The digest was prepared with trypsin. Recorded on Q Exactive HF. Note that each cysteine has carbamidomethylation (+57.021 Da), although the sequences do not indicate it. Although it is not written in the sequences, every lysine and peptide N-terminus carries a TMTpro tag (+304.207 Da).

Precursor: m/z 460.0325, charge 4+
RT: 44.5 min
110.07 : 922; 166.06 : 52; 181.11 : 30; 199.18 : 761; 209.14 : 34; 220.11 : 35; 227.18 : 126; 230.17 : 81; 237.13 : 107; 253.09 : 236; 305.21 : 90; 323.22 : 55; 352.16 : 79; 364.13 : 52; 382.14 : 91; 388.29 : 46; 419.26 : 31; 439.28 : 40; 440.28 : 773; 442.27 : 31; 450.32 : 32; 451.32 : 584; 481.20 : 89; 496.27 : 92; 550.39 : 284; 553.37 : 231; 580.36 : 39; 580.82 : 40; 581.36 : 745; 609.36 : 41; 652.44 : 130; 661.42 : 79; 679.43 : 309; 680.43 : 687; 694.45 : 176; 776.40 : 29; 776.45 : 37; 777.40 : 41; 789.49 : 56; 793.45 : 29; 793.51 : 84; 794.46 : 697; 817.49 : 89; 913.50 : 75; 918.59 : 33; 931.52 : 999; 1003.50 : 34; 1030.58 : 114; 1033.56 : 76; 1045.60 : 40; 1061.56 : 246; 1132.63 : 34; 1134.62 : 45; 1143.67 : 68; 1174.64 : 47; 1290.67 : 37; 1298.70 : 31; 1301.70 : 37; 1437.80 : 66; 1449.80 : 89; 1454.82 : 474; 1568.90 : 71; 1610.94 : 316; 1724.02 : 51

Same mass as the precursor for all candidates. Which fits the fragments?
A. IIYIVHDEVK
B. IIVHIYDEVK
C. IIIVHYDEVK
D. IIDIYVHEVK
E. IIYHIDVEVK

A: IIYIVHDEVK. Matched b and y fragment ions: 8 for A, 4 for B, 4 for C, 3 for D and 5 for E.

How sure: 90%
Close rivals: IYIIVHDEVK (10%)
Ions assigned for the leading candidate: {"Imm-H": 110.07, "intact tag": 305.21, "int. VHD": 352.16, "int. HDE-H2O": 364.13, "int. HDE": 382.14, "y1": 451.32, "int. VHDE": 481.20, "y2": 550.39, "y3-H2O": 661.42, "y3": 679.43, "b3": 694.45, "y4-H2O": 776.45, "y4": 794.46, "y5-H2O": 913.50, "y5": 931.52, "y6": 1030.58, "y7": 1143.67}